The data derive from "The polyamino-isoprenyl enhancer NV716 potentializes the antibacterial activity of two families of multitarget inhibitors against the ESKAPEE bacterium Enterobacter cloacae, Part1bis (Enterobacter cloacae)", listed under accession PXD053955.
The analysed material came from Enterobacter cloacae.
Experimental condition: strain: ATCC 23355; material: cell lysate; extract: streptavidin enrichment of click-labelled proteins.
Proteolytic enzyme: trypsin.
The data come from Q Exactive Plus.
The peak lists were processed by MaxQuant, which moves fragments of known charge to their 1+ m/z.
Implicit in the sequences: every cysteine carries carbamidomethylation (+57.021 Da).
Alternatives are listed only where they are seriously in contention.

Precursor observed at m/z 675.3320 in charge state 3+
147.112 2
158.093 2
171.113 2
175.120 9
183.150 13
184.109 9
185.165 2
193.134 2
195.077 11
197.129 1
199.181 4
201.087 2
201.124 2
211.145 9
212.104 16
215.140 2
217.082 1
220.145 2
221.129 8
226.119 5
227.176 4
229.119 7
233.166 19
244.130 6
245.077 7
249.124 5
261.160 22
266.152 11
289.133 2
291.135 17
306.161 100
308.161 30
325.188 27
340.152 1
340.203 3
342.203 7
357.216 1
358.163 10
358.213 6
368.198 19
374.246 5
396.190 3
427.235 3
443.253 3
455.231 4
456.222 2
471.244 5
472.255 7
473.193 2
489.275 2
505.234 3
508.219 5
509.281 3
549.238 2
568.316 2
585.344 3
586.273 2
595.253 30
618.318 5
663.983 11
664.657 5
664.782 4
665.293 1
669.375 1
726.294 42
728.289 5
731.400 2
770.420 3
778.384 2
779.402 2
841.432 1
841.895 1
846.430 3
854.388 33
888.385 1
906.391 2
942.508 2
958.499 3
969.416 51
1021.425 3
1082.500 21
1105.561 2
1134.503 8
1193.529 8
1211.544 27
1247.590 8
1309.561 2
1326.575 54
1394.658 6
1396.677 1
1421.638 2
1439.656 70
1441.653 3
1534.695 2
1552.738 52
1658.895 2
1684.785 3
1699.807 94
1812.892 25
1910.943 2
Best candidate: NPLFLLDEIDKMSSDMR
Conf.: 99%
Alternative assignments: none found
Modifications: none | Formula: C87H142N22O29S2 | Monoisotopic mass: 2022.9754 Da | Intensity explained: 81% | Bond coverage: 14 of 16 | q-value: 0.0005 | Residues whose order the peaks leave open: N1-P2, S14-D15
Fragment ions:
306.161 → y_2
1699.807 → y_14
1439.656 → y_12
1326.575 → y_11
1552.738 → y_13
969.416 → y_8
726.294 → y_6
854.388 → y_7
308.161 → b_3-17
595.253 → y_5
325.188 → b_3
1211.544 → y_10
1812.892 → y_15
261.160 → int LF
1082.500 → y_9
233.166 → int LF-28
212.104 → b_2
183.150 → int PL-28
195.077 → b_2-17
358.163 → int LDE
175.120 → y_1
211.145 → int PL
184.109 → a_2
1193.529 → y_10-18
472.255 → b_4
342.203 → int LLD
229.119 → int LD
245.077 → int DE
244.130 → int DK
358.213 → int PLF
374.246 → int LFL
508.219 → y_4
471.244 → int LLDE
199.181 → int LL-28
455.231 → b_4-17
227.176 → int LL
585.344 → b_5
568.316 → b_5-17
489.275 → int FLLD
201.124 → int LD-28
473.193 → int DEID
289.133 → y_2-17
1421.638 → y_12-18
158.093 → y_1-17
357.216 → int IDK
340.152 → int LDE-18
217.082 → int DE-28
841.895 → y_14-17(2+)